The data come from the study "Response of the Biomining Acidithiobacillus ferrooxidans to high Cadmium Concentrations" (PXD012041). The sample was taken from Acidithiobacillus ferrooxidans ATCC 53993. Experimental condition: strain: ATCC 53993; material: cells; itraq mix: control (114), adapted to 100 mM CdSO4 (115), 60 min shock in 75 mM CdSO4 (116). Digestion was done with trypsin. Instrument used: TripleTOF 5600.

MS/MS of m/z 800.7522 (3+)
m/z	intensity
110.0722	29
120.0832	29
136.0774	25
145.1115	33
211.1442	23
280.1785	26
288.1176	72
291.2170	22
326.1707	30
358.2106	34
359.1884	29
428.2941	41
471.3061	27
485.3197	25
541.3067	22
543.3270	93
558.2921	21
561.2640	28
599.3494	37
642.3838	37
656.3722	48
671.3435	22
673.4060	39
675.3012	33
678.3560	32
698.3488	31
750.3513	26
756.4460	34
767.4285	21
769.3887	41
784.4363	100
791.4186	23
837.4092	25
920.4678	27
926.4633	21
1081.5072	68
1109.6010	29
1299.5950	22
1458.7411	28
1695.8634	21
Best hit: (+144.10)-VLAGNGQPVEYGEPLFIIAPGD
Confidence: high
Also possible: -
Modifications: an iTRAQ 4-plex tag on the N-terminus; Chemical formula: C108[13C]3H170N25[15N]O33; Theoretical neutral mass: 2399.2495 Da; Precursor mass error: -6.1 ppm; Share of listed intensity explained: 40%; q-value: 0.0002; Protein match: Biotin carboxyl carrier protein of acetyl-CoA carboxylase (DN052_07215, A0A2W1KTY7); Protein positions: 135-156
Annotated peaks:
784.4363	b7+
288.1176	y3+
656.3722	b6+
428.2941	b3+
599.3494	b5+
358.2106	internal PLF
756.4460	a7+
326.1707	internal PVE
1109.6010	b10+
120.0832	F immonium
1458.7411	b13+
136.0774	Y immonium
485.3197	b4+
767.4285	b7-NH3+